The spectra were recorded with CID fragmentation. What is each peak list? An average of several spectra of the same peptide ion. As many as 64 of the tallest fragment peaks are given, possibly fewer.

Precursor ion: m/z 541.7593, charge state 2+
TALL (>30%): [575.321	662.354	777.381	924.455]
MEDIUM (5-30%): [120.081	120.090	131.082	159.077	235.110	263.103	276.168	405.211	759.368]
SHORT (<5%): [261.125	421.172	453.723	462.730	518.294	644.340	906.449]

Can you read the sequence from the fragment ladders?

The precursor ion (m/z 541.7593, charge 2+) has a neutral mass of 1081.504 Da.

y ions: C-terminus first, starting mass water plus a proton (19.018):
y2 276.168: +257.150 = possibly E + K, or R + T (order not shown)
y3 405.211: +129.043 = E
y4 518.294: +113.083 = L/I
y5 575.321: +57.027 = G
y6 662.354: +87.033 = S
y7 777.381: +115.027 = D
y8 924.455: +147.074 = F
Intact peptide (MH+) less the final y ion: 158.06 = possibly A + S, or G + T (order not shown)

The b ladder begins at 1.007 (a proton) and is read from the N-terminus:
b2 159.077: +158.070 = possibly A + S, or G + T (order not shown)
b4 421.172: +262.095 = possibly D + F, or M + M (order not shown)

These singly charged ions give only part of the sequence: [158.070 Da]FDSGLE[257.150 Da]. L = Leu or Ile.

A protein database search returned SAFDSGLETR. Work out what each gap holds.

SA weighs 158.069, for the gap of 158.070.
TR weighs 257.149, for the gap of 257.150.
Its calculated mass is 1081.504 Da, and the precursor gives 1081.504.

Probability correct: 99%
Assigned peaks:
m/z 276.168: y2
m/z 405.211: y3
m/z 518.294: y4
m/z 575.321: y5
m/z 662.354: y6
m/z 777.381: y7
m/z 924.455: y8
m/z 462.730: y8++
m/z 159.077: b2
m/z 421.172: b4
m/z 644.340: y6-H2O
m/z 759.368: y7-H2O
m/z 906.449: y8-H2O
m/z 453.723: y8-H2O++
m/z 131.082: a2
m/z 235.110: int(FD-CO)
m/z 263.103: int(FD)
m/z 120.081: immonium F